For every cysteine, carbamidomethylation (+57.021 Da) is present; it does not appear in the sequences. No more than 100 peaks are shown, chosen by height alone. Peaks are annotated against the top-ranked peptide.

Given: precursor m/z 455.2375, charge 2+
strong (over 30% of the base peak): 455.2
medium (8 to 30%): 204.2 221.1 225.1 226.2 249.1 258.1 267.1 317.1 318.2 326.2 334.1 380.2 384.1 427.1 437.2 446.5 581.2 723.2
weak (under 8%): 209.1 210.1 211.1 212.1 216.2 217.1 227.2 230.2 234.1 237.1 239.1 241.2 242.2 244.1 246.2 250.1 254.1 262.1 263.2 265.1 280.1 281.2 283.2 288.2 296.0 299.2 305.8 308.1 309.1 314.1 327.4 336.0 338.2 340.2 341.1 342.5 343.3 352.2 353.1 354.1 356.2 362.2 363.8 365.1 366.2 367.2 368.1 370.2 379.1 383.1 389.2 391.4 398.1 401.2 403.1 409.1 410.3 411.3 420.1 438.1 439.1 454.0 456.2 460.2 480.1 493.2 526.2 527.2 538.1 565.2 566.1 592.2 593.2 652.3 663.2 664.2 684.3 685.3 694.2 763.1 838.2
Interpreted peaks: 317.1 -> y3; 723.2 -> y7; 581.2 -> y5; 204.2 -> y2; 258.1 -> b3; 652.3 -> y6; 593.2 -> b6; 480.1 -> y4; 838.2 -> y8
Peptide: ADAATYIGK
Est. probability: 0.99
Runners-up: none in contention
Mass error: +0.1 ppm | Matched intensity: 12% | Backbone bonds with an ion: 7 of 8 | Protein: GTPase HflX (hflX, P94478)

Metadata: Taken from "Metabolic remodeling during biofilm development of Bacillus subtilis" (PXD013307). The analysed material came from Bacillus subtilis subsp. subtilis NCIB 3610 = ATCC 6051 = DSM 10. The sample: strain: NCIB 3610; material: pellicle biofilm cells; time: 28 h. Peptides were produced with trypsin as the protease. Precursor fragmentation: HCD. MS2 resolution: low (0.5 m/z tolerance).